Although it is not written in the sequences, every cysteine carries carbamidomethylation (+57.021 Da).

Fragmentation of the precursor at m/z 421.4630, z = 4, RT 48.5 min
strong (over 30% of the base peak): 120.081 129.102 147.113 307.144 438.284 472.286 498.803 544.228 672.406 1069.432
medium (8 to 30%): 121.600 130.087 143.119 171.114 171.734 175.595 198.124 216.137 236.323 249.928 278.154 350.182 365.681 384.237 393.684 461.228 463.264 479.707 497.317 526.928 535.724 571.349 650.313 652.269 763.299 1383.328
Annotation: 129.102 y1-H2O+, 130.087 y1-NH3+, 147.113 y1+, 307.144 y2+, 384.237 b3+, 393.684 y6++, 479.707 y8++, 497.317 b4+, 544.228 y9++, 1069.432 y9-H2O+
Match: NIRLVEGDHNIDCK, probability 99%
PTMs: only the fixed ones | Calculated mass: 1681.8206 Da | Intensity explained: 38% | Bonds covered: 7 of 13 | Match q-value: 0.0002 | Measured neutral mass: 1681.823 Da | Order not shown by the fragments: N1-R3, G7-D8, H9-D12

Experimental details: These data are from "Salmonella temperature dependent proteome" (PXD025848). The sample was prepared from Salmonella enterica subsp. enterica serovar Typhimurium str. 14028S. Sample conditions: strain: 14028s (NCTC 12023); genotype: wild type; material: whole cell lysate; treatment: growth temperature 20 °C; medium: LB medium. The proteins had been digested by trypsin. Spectra were acquired on Q Exactive.